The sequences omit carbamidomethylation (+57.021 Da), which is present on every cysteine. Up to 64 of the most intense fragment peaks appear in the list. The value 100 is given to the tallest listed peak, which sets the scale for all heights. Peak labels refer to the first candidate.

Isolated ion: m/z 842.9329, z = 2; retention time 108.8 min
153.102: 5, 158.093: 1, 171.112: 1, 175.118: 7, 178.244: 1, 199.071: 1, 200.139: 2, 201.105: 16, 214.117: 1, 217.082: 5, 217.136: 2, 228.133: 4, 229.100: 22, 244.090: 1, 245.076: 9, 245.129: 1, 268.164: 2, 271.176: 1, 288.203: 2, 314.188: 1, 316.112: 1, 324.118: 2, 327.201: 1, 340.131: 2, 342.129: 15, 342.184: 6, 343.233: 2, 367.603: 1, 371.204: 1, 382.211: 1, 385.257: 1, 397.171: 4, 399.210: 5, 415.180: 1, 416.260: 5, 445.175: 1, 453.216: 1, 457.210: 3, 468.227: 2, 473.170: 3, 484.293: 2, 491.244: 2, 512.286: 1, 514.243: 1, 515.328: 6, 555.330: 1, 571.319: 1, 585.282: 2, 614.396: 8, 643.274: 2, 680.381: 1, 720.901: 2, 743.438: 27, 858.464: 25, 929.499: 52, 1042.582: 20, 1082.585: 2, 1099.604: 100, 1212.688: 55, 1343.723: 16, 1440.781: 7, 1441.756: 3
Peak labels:
ion	m/z
y1 +R	175.118
y2 +L	288.203
y3 +Q	416.260
y11	1212.688
y12 +M	1343.723
y13 +P	1440.781
y13++	720.901
b2 +DE	245.076
b3 +P	342.129
b4 +M	473.170
y1-NH3	158.093
y2-NH3	271.176
b3-H2O	324.118
a2	217.082
a4	445.175
int ADE	316.112
int ADEV	415.180
int EPMV	457.210
Putative IDs:
1. DEPMVGLADEVLQLR, strong
PTMs: none
Formula: C72H121N19O25S
Monoisotopic mass: 1683.8502 Da
Measured neutral mass: 1683.851 Da

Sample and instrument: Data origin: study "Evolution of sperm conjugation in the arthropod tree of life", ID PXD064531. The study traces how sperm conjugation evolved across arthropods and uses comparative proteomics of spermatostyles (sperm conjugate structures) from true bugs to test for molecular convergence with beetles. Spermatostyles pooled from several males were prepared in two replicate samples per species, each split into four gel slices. Sample conditions: organism: Lepyronia quadrangularis; material: spermatostyles (pooled from several males); extract: SDS-PAGE gel slice, in-gel tryptic digest; fraction: gel slice 2. Proteins were subjected to digestion with trypsin. Which instrument? Orbitrap Fusion Lumos.